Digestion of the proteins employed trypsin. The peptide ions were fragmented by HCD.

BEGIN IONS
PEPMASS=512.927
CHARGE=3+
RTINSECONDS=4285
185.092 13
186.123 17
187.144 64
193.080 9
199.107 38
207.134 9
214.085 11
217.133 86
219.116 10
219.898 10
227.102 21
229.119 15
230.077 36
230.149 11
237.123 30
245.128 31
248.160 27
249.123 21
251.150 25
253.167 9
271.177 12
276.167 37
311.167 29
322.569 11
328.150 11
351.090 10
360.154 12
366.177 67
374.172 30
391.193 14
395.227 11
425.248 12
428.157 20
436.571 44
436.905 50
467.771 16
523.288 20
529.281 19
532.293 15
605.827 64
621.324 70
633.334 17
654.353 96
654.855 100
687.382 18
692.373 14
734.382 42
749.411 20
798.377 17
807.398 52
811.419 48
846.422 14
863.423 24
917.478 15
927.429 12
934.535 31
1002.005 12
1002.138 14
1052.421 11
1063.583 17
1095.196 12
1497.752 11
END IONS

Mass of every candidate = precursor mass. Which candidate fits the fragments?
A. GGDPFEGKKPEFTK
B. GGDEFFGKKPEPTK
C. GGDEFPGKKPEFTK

A - GGDPFEGKKPEFTK.

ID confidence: secure
Fragment annotation: y2 at 248.160, y3 at 395.227, y5 at 621.324, y5^2 at 311.167, y8 at 934.535, y8^2 at 467.771, y9 at 1063.583, y9^2 at 532.293, y10^2 at 605.827, y11^2 at 654.353, y11^3 at 436.571, b3 at 230.077, y2-18 at 230.149, y9-18^2 at 523.288, internal-DPF at 360.154, internal-PFE at 374.172, internal-PFEGKK at 687.382, y11^3 iso1 at 436.905, y11^2 iso1 at 654.855